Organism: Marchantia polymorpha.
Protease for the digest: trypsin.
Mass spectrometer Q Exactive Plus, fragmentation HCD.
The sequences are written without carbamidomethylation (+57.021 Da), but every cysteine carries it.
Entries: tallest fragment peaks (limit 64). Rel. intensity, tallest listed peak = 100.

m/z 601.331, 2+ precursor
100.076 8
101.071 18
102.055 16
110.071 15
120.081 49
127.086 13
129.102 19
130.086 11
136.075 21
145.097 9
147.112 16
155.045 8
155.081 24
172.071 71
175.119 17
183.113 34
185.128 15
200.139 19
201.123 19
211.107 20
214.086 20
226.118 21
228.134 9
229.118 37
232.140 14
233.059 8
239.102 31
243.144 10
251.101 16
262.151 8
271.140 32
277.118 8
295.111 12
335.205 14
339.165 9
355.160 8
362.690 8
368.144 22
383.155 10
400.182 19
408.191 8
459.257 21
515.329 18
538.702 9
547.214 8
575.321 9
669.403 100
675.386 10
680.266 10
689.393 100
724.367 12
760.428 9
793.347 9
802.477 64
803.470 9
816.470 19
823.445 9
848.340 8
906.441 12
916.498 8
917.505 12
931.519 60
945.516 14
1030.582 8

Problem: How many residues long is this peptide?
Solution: 12 residues in total.

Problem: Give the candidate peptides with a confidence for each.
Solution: GNVEISSGLLGR (almost certain)

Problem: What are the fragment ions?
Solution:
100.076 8 ?
101.071 18 ?
102.055 16 imm. E
110.071 15 ?
120.081 49 ?
127.086 13 ?
129.102 19 ?
130.086 11 ?
136.075 21 ?
145.097 9 ?
147.112 16 ?
155.045 8 b2-17
155.081 24 ?
172.071 71 b2
175.119 17 y1
183.113 34 ?
185.128 15 ?
200.139 19 ?
201.123 19 ?
211.107 20 ?
214.086 20 ?
226.118 21 ?
228.134 9 ?
229.118 37 ?
232.140 14 y2
233.059 8 ?
239.102 31 ?
243.144 10 a3
251.101 16 ?
262.151 8 ?
271.140 32 b3
277.118 8 ?
295.111 12 ?
335.205 14 ?
339.165 9 ?
355.160 8 ?
362.690 8 ?
368.144 22 ?
383.155 10 b4-17
400.182 19 b4
408.191 8 ?
459.257 21 ?
515.329 18 y5
538.702 9 ?
547.214 8 ?
575.321 9 ?
669.403 100 ?
675.386 10 ?
680.266 10 ?
689.393 100 y7
724.367 12 ?
760.428 9 ?
793.347 9 ?
802.477 64 y8
803.470 9 ?
816.470 19 ?
823.445 9 ?
848.340 8 ?
906.441 12 ?
916.498 8 ?
917.505 12 ?
931.519 60 y9
945.516 14 ?
1030.582 8 y10